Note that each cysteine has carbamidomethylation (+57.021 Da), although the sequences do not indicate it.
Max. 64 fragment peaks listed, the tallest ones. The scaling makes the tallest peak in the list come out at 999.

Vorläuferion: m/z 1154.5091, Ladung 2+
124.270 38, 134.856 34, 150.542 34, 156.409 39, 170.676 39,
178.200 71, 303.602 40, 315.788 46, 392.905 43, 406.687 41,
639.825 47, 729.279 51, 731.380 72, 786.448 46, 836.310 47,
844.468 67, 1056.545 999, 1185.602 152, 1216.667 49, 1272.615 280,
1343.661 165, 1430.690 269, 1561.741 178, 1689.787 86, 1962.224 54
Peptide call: DSQSGGSGAMSASEPDLTQQGAAR
Estimated confidence: 90%
Chemical formula: C89H146N30O40S
Intensity explained: 78%
Cleavages seen: 9 of 23
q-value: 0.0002
Measured neutral mass: 2307.004 Da
Marked peaks: 1056.545 is y10, 1272.615 is y12, 1430.690 is y14, 1561.741 is y15, 1343.661 is y13, 1185.602 is y11, 1689.787 is y17, 731.380 is y7, 844.468 is y8, 729.279 is b9-18

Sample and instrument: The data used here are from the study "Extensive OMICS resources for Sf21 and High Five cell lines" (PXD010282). The study covers Spodoptera frugiperda and Trichoplusia ni. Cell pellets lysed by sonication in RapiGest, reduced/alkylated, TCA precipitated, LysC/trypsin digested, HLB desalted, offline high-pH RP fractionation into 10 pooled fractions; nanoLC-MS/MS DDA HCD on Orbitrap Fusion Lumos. Recorded for this sample: strain: High Five; material: cells; extract: tryptic peptides, high pH reversed-phase prefractionated; method: MaxQuant Andromeda peak list, HCD FTMS. Protein digestion was performed with trypsin. Multiply charged fragments may be listed at their singly charged m/z, since the data were charge-deconvoluted.